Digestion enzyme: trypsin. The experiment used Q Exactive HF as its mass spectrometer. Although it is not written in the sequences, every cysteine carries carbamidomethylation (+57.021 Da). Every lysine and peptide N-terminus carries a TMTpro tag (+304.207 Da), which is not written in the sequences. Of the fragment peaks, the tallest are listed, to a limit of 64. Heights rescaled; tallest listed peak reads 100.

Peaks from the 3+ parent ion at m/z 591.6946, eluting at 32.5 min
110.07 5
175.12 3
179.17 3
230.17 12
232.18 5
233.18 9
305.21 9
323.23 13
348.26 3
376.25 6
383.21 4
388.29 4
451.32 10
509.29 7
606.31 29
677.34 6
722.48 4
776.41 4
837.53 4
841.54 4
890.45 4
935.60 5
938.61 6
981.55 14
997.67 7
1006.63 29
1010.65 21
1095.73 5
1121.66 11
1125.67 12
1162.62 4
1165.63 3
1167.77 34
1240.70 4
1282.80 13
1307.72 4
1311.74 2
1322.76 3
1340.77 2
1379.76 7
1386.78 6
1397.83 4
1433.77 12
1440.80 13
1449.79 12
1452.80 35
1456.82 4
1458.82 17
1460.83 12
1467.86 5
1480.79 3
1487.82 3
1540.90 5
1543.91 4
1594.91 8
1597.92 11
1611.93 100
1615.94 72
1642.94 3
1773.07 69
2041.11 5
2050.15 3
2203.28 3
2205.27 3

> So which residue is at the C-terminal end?
It is lysine (K).

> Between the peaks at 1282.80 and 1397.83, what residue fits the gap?
Spacing 115.03 -> aspartate (D), residue mass 115.03.

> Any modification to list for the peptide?
Yes, modified as follows: deamidation on N3.

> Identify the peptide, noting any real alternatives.
ADN[Deamidated]AVNKK
Probability correct: 99%
Could also be: n/a

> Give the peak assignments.
y1 = 451.32 | y3 = 997.67 | y5 = 1167.77 | y6 = 1282.80 | y7 = 1397.83 | b1 = 376.25 | b3 = 606.31 | b4 = 677.34 | b5 = 776.41 | b6 = 890.45 | b7 = 1322.76 | a1 = 348.26 | prec = 1773.07 | tag ion = 305.21

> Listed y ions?
y1, y3, y5, y6 and y7.